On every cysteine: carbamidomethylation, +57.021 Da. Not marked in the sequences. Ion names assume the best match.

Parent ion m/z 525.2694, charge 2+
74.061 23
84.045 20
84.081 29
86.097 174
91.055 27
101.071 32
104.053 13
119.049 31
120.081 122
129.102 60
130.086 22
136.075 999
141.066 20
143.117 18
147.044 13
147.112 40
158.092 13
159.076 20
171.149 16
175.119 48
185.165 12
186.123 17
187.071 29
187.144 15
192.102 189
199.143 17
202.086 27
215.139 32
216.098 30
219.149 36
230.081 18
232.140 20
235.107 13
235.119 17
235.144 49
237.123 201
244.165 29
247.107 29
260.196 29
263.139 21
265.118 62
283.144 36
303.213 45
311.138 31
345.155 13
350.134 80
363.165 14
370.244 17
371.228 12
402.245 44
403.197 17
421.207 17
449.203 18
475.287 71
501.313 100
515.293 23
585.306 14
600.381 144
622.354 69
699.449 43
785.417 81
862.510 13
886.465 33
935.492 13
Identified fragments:
* 74.061 = imm(T)
* 84.045 = imm(Q-NH3)
* 84.081 = imm(K-NH3)
* 86.097 = imm(L/I)
* 101.071 = imm(Q)
* 120.081 = imm(F)
* 129.102 = y1-H2O
* 130.086 = y1-NH3
* 136.075 = imm(Y)
* 147.112 = y1
* 216.098 = internal SQ
* 235.107 = internal FS
* 237.123 = a2
* 247.107 = b2-H2O
* 260.196 = y2
* 265.118 = b2
* 283.144 = internal YF-CO
* 311.138 = internal YF
* 345.155 = internal FSQ-H2O
* 363.165 = internal FSQ
* 370.244 = y3-H2O
* 371.228 = y3-NH3
* 475.287 = y4
* 622.354 = y5
* 785.417 = y6
* 886.465 = y7
Potential peptides:
1. YTYFSQLK: secure, 99%
PTMs: none
Chemical formula: C51H72N10O14
Calculated monoisotopic mass: 1048.5229 Da
Error: +1.2 ppm
Intensity explained: 63%
Cleavages seen: 6 of 7
Source protein: Glycine reductase (SAMN05660923_01177, A0A1H2W627)
Residues: 125-132
Protein's organism: Tepidimicrobium xylanilyticum
Precursor neutral mass: 1048.524 Da

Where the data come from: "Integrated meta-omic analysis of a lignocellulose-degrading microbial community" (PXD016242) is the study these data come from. Conditions of this sample: organism: SEM1b microbial consortium (Ruminiclostridium thermocellum, Coprothermobacter proteolyticus, Methanothermobacter thermautotrophicus and others); material: cells from culture; medium: spruce cellulose medium; time: 18 h. Proteolysis: trypsin. Data were collected with HCD fragmentation on Q Exactive.